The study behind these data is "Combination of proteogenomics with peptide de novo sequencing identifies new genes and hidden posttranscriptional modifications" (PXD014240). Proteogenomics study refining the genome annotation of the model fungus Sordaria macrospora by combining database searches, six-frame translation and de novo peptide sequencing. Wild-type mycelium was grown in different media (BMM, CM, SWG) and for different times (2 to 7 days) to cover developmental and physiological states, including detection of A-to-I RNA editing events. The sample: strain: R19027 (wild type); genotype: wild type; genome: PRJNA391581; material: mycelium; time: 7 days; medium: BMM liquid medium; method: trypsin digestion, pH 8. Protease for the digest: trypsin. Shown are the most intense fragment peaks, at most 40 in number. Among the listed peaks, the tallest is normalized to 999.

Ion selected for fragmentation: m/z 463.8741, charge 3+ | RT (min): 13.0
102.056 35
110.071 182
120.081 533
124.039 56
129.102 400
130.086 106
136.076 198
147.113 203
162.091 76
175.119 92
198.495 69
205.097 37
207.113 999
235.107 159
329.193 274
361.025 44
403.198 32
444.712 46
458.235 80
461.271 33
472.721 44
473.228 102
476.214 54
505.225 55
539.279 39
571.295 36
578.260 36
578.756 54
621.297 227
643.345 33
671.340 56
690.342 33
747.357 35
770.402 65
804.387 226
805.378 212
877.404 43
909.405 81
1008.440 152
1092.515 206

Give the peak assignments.
imm E 102.06
imm F 120.08
y(1)-H2O 129.10
y(1)-NH3 130.09
y(1) 147.11
int(FG) 205.10
a(2) 207.11
b(2) 235.11
y(4) 461.27
y(10)^2 476.21
y(12)^2 578.26
y(7) 690.34
y(8) 747.36
y(9) 804.39
y(11) 1008.44

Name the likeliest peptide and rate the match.
SFFGM(+15.99)GGGGDKGEK (prob. 99%)
Another precursor seems to contribute: KVAEGEGVYEPGR (3+, m/z 464.24): y(1) 175.12, y(3) 329.19, y(4) 458.24, y(5) 621.30, b(7) 671.34, b(8) 770.40